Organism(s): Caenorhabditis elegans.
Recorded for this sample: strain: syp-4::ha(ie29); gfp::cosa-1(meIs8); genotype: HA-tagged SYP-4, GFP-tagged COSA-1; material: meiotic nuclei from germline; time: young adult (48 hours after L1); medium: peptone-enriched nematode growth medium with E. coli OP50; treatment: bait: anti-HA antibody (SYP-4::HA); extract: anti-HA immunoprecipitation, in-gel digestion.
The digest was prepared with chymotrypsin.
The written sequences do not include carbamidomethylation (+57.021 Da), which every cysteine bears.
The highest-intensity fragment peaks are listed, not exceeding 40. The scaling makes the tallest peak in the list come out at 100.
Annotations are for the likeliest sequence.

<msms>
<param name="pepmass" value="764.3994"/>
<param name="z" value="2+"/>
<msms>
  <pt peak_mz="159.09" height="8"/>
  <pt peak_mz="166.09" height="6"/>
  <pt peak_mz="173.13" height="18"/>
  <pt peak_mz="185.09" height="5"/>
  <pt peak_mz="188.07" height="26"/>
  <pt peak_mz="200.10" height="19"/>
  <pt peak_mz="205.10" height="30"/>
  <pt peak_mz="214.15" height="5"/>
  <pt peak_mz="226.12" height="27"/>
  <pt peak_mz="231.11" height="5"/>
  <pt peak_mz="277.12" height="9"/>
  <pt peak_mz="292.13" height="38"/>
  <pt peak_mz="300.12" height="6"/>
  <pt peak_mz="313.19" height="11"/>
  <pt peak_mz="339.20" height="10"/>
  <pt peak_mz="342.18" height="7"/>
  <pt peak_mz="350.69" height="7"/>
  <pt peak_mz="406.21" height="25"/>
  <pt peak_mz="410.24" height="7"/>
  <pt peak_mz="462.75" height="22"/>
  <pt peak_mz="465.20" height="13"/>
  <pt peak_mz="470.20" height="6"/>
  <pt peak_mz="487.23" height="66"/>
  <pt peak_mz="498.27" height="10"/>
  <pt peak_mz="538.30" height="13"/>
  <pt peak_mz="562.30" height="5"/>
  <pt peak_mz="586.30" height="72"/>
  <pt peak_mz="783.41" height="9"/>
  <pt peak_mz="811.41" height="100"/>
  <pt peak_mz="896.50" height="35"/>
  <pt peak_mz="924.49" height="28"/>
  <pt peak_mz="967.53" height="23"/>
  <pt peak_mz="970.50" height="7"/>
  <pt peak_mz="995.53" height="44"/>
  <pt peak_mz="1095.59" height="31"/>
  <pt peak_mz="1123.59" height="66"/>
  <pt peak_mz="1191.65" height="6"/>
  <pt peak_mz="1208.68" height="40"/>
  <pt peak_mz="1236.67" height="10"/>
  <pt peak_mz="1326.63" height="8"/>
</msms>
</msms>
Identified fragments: [(205.10, "y1 +W"), (292.13, "y2 +S"), (487.23, "b4"), (586.30, "b5 +V"), (342.18, "b6^2+ +P"), (811.41, "b7 +Q"), (406.21, "b7^2+"), (924.49, "b8 +I"), (462.75, "b8^2+"), (995.53, "b9 +A"), (498.27, "b9^2+"), (1123.59, "b10 +Q"), (562.30, "b10^2+"), (1236.67, "b11 +I"), (470.20, "b4-NH3"), (783.41, "a7"), (896.50, "a8"), (967.53, "a9"), (1095.59, "a10"), (1208.68, "a11"), (200.10, "AQ internal"), (226.12, "PQ internal"), (313.19, "QIA internal"), (339.20, "PQI internal"), (410.24, "PQIA internal"), (538.30, "PQIAQ internal"), (159.09, "immonium W")]
Possible peptides: {"RQSDVPQIAQISW": "99%"}
PTMs: none
Chemical formula: C67H106N20O21
Monoisotopic mass: 1526.7841 Da
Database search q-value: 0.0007
Protein: Tryptophan--tRNA ligase, mitochondrial (prx-10, C0HKD6)
Organism: Caenorhabditis elegans
Measured neutral mass: 1526.784 Da
Order not fixed by the main ion series: R1-D4